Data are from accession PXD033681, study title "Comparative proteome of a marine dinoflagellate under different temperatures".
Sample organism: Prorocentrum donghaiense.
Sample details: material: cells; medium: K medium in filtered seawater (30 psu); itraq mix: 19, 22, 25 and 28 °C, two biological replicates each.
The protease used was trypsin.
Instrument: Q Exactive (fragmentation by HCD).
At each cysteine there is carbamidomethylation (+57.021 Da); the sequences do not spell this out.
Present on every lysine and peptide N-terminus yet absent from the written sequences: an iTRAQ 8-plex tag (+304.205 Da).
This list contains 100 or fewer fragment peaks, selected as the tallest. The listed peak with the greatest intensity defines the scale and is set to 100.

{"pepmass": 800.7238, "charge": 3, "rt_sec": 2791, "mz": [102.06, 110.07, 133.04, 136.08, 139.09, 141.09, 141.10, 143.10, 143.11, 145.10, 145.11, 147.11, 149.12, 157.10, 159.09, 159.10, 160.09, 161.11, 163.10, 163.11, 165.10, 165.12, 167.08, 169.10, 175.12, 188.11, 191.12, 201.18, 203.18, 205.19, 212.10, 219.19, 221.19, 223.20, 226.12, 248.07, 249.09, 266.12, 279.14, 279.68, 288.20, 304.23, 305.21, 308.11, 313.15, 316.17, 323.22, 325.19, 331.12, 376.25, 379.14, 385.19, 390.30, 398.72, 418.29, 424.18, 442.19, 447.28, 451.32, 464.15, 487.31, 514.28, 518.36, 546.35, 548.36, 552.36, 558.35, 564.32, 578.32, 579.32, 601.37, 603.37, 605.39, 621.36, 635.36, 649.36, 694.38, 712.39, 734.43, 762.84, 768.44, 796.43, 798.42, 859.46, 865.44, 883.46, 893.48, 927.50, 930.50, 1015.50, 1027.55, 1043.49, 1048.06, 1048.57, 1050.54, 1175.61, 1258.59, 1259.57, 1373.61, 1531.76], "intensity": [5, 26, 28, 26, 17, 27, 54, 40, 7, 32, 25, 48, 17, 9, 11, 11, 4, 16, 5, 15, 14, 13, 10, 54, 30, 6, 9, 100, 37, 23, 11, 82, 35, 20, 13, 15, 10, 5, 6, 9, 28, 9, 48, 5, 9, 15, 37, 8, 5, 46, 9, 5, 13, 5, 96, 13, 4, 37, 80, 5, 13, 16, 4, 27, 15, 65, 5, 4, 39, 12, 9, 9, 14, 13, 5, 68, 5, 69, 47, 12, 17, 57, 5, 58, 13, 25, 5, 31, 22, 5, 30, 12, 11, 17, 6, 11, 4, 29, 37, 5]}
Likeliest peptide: ICAFSCTDNPAFCTK - 99%
PTMs: only the fixed ones
Formula: C89[13C]14H162N26[15N]2O31S3
Error: -1.6 ppm
Explained intensity: 38%
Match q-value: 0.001
Measured neutral mass: 2399.150 Da
Stretches of unproven order: T7-D8
Peak assignments: 133.04 C(cam) immonium | 305.21 intact tag | 316.17 PAF internal | 331.12 TDN internal | 379.14 CAF internal | 390.30 a1 | 418.29 b1 | 451.32 y1 | 464.15 SCTD internal | 514.28 y6²⁺ | 552.36 y2 | 578.32 b2 | 621.36 a3 | 649.36 b3 | 694.38 y3-H2O | 712.39 y3 | 796.43 b4 | 859.46 y4 | 865.44 b5-H2O | 883.46 b5 | 930.50 y5 | 1015.50 a6 | 1027.55 y6 | 1043.49 b6 | 1259.57 b8 | 1373.61 b9